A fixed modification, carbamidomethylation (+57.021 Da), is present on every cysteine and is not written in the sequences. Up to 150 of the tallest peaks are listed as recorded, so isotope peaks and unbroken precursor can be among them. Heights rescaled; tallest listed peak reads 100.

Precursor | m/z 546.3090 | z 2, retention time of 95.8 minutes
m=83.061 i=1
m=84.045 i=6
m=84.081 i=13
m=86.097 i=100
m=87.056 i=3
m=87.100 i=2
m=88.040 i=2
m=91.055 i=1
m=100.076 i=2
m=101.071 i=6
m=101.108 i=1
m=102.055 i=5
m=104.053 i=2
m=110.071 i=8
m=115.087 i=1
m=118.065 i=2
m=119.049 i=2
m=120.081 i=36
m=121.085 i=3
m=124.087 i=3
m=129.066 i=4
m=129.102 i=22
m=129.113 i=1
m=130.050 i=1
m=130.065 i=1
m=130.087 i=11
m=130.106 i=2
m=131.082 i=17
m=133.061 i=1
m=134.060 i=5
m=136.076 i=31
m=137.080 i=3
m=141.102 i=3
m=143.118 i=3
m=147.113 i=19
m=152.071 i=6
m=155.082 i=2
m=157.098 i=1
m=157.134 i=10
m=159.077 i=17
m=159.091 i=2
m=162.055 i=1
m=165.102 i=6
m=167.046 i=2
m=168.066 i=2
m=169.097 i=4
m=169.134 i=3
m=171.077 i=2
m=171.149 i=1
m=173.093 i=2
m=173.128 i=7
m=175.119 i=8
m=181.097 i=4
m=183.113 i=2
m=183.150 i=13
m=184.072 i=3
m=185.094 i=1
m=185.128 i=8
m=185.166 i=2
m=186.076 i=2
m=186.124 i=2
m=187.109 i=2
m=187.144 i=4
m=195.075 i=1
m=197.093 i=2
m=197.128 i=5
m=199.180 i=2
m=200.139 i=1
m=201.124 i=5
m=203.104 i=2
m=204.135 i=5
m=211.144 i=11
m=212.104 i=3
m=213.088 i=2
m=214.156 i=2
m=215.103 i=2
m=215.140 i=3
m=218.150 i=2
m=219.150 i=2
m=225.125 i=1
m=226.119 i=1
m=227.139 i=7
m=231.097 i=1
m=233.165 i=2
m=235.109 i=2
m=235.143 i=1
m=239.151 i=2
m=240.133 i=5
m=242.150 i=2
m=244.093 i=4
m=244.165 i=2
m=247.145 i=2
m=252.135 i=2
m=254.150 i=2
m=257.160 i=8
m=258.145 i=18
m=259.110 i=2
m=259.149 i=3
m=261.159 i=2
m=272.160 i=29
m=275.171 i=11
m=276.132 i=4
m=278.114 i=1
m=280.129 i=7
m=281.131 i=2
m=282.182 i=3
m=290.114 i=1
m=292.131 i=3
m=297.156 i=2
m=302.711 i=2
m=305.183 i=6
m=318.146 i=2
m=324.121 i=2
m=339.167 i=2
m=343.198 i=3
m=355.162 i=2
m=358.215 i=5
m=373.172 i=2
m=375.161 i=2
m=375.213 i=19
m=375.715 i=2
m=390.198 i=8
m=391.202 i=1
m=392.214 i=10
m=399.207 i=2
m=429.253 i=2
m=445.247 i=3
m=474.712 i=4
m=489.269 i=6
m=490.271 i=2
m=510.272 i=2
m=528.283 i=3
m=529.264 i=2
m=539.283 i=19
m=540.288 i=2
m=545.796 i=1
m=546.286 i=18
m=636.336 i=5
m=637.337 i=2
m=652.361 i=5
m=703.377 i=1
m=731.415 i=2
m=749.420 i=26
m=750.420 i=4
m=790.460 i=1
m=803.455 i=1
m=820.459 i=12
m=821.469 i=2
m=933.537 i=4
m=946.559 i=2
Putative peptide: SAIAPIFSTGK 99%
PTMs: none | Formula: C50H82N12O15 | Calculated mass: 1090.6023 Da | Mass error: +1.1 ppm | Residues whose order the peaks leave open: S1-A2
Assigned peaks:
ion	m/z
L/I immonium	86.097
F immonium	120.081
b3	272.160
y7	749.420
y1-H2O	129.102
y5	539.283
y7^2+	375.213
y1	147.113
a2	131.082
b2	159.077
int. PI-CO	183.150
K-NH3 immonium	84.081
y8	820.459
y1-NH3	130.087
int. PI	211.144
y4	392.214
int. AI-CO	157.134
int. AI	185.128
y3	305.183
int. PIF	358.215
y6	652.361
y2	204.135
y7 isotope	750.420
y9	933.537
int. AP	169.097
int. AP-CO	141.102
int. PIFS	445.247
int. IAP	282.182
F immonium isotope	121.085
b4	343.198
b3-H2O	254.150
y2-NH3	187.109
int. IF	261.159
L/I immonium isotope	87.100
int. FS	235.109
y5 isotope	540.288
y7^2+ isotope	375.715
int. IF-CO	233.165
a3	244.165
y2-H2O	186.124
int. APIF	429.253
y8 isotope	821.469
y7-H2O	731.415
K immonium	101.108

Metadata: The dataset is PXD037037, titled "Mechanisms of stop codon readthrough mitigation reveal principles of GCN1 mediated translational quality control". Species in the dataset: Caenorhabditis elegans and Homo sapiens. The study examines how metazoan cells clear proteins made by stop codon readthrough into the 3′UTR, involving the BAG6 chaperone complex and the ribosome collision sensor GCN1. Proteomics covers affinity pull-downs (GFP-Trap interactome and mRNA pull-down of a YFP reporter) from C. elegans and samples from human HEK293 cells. Proteins were subjected to digestion with trypsin. Spectra were recorded on Q Exactive HF using HCD fragmentation.